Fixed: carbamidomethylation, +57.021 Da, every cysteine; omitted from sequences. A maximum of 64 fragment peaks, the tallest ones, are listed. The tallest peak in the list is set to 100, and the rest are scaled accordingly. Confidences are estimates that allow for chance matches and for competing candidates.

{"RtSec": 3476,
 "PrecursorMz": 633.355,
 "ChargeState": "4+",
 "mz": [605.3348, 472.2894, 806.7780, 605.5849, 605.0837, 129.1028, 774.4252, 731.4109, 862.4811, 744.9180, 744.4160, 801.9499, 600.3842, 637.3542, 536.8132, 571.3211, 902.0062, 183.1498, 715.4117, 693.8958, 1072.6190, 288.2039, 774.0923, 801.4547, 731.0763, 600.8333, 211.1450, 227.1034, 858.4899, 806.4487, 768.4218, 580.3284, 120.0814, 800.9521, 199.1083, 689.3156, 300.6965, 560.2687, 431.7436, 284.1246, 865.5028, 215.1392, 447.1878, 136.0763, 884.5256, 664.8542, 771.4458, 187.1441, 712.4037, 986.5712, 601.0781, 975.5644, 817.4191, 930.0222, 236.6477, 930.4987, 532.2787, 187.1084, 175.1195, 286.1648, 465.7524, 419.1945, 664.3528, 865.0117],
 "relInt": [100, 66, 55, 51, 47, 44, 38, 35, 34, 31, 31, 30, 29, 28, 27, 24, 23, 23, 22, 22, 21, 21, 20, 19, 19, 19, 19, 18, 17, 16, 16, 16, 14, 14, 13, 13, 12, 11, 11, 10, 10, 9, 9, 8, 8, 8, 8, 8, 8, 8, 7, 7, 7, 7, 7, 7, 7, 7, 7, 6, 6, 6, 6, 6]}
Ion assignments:
175.1195	y1 +R
472.2894	y4 +PLS
236.6477	y4++
600.3842	y5 +K
300.6965	y5++
715.4117	y6 +D
862.4811	y7 +F
431.7436	y7++
975.5644	y8 +I
1072.6190	y9 +P
536.8132	y9++
580.3284	y10++ +S
637.3542	y11++ +N
693.8958	y12++ +L
744.4160	y13++ +T
800.9521	y14++ +L
865.0117	y15++ +K
731.0763	y19+++
774.0923	y20+++ +E
806.4487	y21+++ +P
605.0837	y21++++
211.1450	b2 +LP
560.2687	b5 +EGY
930.4987	b8 +LEK
465.7524	b8++
571.3211	y10-H2O++
183.1498	a2
532.2787	a5
187.1441	int(LT-CO)
199.1083	int(PE-CO)
215.1392	int(LT)
227.1034	int(PE)
284.1246	int(PEG)
447.1878	int(PEGY)
689.3156	int(PEGYLE)
120.0814	imm. F
136.0763	imm. Y
605.3348	y21++++ M+1
605.5849	y21++++ M+2
731.4109	y19+++ M+1
744.9180	y13++ M+1
774.4252	y20+++ M+1
801.4547	y14++ M+1
801.9499	y14++ M+2
Ranked matches:
- LPEGYLEKLTLNSPIFDKPLSR - 99%
Mods: none
Backbone bonds with an ion: 17 of 21
Source protein: Cyclin-dependent kinase 16 (CDK16, Q00536)
Residues: 126-147
Precursor neutral mass: 2529.391 Da

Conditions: This one is from Homo sapiens. Digestion of the proteins employed trypsin. Fragmentation was carried out by HCD.